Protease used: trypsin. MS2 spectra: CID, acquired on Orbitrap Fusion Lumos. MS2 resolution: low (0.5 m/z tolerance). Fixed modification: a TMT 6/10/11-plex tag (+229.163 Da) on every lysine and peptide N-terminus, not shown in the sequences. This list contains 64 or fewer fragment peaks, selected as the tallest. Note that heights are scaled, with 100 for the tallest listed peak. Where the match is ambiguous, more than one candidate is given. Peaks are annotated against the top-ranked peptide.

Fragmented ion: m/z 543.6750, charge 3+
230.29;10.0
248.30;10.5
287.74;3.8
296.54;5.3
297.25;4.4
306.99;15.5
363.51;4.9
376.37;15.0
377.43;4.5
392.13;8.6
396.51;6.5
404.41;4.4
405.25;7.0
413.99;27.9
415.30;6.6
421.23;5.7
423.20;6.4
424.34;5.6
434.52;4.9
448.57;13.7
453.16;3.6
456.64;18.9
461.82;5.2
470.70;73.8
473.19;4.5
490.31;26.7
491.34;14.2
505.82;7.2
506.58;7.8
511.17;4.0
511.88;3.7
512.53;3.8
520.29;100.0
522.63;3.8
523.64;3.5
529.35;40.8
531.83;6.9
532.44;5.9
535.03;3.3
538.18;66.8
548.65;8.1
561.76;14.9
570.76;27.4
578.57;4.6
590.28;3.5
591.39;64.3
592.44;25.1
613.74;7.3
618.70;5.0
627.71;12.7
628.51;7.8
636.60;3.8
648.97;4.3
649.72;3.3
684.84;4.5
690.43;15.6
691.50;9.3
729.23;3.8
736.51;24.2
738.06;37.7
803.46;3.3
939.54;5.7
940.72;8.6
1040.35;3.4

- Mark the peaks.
  306.99 is b3^2+; 376.37 is y1; 377.43 is y1 13C; 413.99 is b5^2+; 470.70 is b6^2+; 490.31 is y2; 520.29 is b7^2+; 561.76 is b8-H2O^2+ or b8-NH3^2+; 570.76 is b8^2+; 591.39 is y3; 592.44 is y3 13C; 627.71 is b9^2+; 690.43 is y4; 803.46 is y5; 939.54 is b6

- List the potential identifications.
  RPEITLVTNK, firm, 99%

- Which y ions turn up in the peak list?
  y1, y2, y3, y4 and y5.

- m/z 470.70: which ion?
  Ion b6^2+ is the peak at m/z 470.70: the first 6 residues (RPEITL), charge 2+.

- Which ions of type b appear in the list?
  b3, b5, b6, b7, b8 and b9.

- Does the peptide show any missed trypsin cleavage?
  No site was missed.